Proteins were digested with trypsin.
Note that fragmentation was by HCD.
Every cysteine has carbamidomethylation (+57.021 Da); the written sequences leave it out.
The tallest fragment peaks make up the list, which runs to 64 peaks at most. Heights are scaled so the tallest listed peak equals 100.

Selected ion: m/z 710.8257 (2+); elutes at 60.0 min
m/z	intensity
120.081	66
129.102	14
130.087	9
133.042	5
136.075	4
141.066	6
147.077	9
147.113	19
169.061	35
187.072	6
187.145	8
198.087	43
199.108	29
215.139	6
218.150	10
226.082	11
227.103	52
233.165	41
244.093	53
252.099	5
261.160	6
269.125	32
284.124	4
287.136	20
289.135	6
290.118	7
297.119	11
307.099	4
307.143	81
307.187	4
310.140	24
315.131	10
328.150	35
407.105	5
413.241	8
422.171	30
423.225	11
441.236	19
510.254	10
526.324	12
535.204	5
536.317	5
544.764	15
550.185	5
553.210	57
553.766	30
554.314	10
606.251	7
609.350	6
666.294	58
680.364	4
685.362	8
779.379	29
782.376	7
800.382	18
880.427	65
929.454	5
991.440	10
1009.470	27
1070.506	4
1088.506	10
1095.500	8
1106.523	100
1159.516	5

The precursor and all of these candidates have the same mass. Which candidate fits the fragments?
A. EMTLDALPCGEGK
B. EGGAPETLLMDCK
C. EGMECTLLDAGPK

The peptide is EGGAPETLLMDCK (B).

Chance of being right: 99%
Marked peaks: 1106.523 is y9, 307.143 is y2, 880.427 is y7, 666.294 is y5, 553.210 is y4, 244.093 is b3, 227.103 is internal PE, 328.150 is internal PET, 169.061 is b2-H2O, 422.171 is y3, 553.766 is y9 2+, 199.108 is internal PE-CO, 779.379 is y6, 1009.470 is y8, 310.140 is internal PET-H2O, 287.136 is a4, 147.113 is y1, 441.236 is internal PETL, 544.764 is y9-H2O 2+, 129.102 is y1-H2O, 297.119 is b4-H2O, 226.082 is b3-H2O, 315.131 is b4, 1088.506 is y9-H2O, 130.087 is y1-NH3, 187.145 is internal TL-CO, 685.362 is internal PETLLM, 290.118 is y2-NH3, 215.139 is internal TL, 187.072 is b2, 289.135 is y2-H2O, 133.042 is immonium C(cam), 407.105 is internal MDC, 535.204 is y4-H2O